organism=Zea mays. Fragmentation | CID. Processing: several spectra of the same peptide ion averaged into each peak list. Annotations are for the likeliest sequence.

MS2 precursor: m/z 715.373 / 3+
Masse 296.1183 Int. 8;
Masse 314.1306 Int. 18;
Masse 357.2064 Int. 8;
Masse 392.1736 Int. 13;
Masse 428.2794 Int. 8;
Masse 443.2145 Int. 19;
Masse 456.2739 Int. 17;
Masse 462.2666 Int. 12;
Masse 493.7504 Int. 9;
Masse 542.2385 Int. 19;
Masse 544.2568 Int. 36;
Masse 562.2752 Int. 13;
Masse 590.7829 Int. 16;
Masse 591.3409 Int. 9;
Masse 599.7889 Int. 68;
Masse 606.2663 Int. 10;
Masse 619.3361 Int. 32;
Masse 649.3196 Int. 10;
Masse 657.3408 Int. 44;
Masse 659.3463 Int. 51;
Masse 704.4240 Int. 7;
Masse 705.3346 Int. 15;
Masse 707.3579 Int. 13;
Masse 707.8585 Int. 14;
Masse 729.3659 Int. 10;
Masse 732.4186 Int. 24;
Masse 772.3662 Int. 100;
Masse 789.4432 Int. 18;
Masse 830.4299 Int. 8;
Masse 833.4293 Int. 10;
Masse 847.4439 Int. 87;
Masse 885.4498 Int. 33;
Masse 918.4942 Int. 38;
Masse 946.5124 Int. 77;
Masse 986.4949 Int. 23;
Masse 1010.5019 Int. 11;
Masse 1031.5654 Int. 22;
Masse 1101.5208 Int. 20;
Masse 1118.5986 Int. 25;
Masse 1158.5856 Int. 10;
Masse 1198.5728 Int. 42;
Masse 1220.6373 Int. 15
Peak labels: 443.2145 -> y(3), 544.2568 -> y(4), 657.3408 -> y(5), 772.3662 -> y(6), 885.4498 -> y(7), 986.4949 -> y(8), 493.7504 -> y(8)(2+), 1101.5208 -> y(9), 1198.5728 -> y(10), 599.7889 -> y(10)(2+), 649.3196 -> y(11)(2+), 357.2064 -> b(3), 456.2739 -> b(4), 619.3361 -> b(5), 732.4186 -> b(6), 847.4439 -> b(7), 946.5124 -> b(8), 1158.5856 -> b(10), 590.7829 -> y(10)-18(2+), 428.2794 -> a(4), 591.3409 -> a(5), 704.4240 -> a(6), 296.1183 -> PDT-18 internal, 314.1306 -> PDT internal, 392.1736 -> YID internal, 542.2385 -> PDTID internal
Interpretation: KLDVYIDVPDTIDITHMR
ID confidence: 99%
Formula: C95H154N24O30S
Calculated monoisotopic mass: 2143.0983 Da
Matched intensity: 73%
Order taken from the database: K1-D3, H16-R18